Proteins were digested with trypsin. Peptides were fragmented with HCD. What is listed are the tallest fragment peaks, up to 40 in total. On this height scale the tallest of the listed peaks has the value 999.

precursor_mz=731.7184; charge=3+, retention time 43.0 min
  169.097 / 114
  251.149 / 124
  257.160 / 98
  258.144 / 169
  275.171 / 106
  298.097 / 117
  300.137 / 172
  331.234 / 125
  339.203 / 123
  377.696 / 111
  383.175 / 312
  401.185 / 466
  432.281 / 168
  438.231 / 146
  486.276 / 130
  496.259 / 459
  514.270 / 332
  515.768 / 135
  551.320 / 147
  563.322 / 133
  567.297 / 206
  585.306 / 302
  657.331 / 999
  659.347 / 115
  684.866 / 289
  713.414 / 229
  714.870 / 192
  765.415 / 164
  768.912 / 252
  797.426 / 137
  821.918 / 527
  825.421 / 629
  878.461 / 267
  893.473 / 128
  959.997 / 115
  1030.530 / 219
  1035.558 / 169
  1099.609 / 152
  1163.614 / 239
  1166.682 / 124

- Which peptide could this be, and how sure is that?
  RLGQSDPAPLQHQVDIYQK (99%)

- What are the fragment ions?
  169.097 int(PA) | 257.160 y2-H2O | 258.144 y2-NH3 | 275.171 y2 | 339.203 int(PLQ) | 377.696 b7^2 | 438.231 y3 | 515.768 y8^2 | 551.320 y4 | 657.331 b6 | 684.866 y11^2 | 714.870 b13^2 | 765.415 y6 | 768.912 y13^2 | 797.426 a8 | 821.918 b15^2 | 825.421 b8 | 878.461 b16^2 | 893.473 y7 | 959.997 b17^2 | 1030.530 y8 | 1035.558 b10 | 1163.614 b11